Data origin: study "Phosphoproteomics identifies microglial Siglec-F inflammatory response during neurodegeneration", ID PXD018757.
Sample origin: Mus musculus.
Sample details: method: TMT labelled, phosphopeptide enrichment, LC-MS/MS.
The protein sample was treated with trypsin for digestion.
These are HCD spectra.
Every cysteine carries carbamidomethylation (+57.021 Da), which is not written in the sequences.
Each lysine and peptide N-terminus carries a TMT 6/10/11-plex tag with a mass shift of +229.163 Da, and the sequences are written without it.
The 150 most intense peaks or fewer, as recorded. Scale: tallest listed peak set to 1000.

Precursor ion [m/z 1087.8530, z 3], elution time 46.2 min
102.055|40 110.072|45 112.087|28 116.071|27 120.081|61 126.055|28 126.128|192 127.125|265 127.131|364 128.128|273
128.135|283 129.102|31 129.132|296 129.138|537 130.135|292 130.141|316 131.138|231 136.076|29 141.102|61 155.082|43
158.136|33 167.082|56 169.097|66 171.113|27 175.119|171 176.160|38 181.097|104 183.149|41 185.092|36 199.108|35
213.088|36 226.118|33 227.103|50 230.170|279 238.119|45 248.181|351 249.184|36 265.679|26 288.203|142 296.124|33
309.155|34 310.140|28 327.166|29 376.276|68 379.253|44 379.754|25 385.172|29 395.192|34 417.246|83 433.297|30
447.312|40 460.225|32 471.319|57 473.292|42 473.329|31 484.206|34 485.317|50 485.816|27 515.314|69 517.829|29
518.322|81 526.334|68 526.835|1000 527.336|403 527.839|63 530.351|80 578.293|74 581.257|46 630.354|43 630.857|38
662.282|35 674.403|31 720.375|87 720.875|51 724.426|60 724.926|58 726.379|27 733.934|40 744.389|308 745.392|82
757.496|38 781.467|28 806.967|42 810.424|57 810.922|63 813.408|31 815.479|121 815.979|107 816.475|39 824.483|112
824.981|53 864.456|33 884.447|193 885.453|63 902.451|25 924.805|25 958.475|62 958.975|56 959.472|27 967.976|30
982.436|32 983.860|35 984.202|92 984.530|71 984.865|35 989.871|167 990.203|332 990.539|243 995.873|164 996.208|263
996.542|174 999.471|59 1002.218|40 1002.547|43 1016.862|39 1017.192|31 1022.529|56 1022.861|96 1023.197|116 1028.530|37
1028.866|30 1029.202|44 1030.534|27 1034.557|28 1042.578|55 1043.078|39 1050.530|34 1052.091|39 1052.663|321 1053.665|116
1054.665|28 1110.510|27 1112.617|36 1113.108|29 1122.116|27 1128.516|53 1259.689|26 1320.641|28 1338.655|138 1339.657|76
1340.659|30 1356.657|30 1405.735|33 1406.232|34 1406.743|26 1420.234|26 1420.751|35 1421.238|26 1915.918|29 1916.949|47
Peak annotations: 175.119 y1; 288.203 y2; 417.246 y3; 744.389 y6; 515.314 b2; 485.317 b4++; 726.379 y6-H2O; 813.408 y7-H3PO4; 884.447 y8-H3PO4; 999.471 y9-H3PO4; 1128.516 y10-H3PO4; 1338.655 y12-H3PO4; 1052.663 b5-H3PO4; 526.835 b5-H3PO4++; 724.426 b9-H3PO4++; 102.055 imm(E); 112.087 imm(R-NH3); 230.170 intact tag; 126.128 tag reporter; 127.125 tag reporter; 127.131 tag reporter; 128.128 tag reporter; 128.135 tag reporter; 129.132 tag reporter; 129.138 tag reporter; 130.135 tag reporter; 130.141 tag reporter; 131.138 tag reporter; 485.816 b4++ M+1; 527.336 b5-H3PO4++ M+1; 527.839 b5-H3PO4++ M+2; 724.926 b9-H3PO4++ M+1; 745.392 y6 M+1; 885.453 y8-H3PO4 M+1; 1053.665 b5-H3PO4 M+1; 1054.665 b5-H3PO4 M+2; 1339.657 y12-H3PO4 M+1; 1340.659 y12-H3PO4 M+2
Assignment: ERPKT[+79.9663]PPSNLS[+79.9663]PIEDAS[+79.9663]PTEELR
How sure: 98%
Modifications: phosphorylation on T5, phosphorylation on S11 and phosphorylation on S17
Error: +6.1 ppm
Matched intensity: 53%
Cleavages seen: 6 of 22
Protein match: Protein piccolo (Pclo, Q9QYX7)
Order not fixed by the main ion series: E1-R2, P3-K4, T5-S17, P18-E20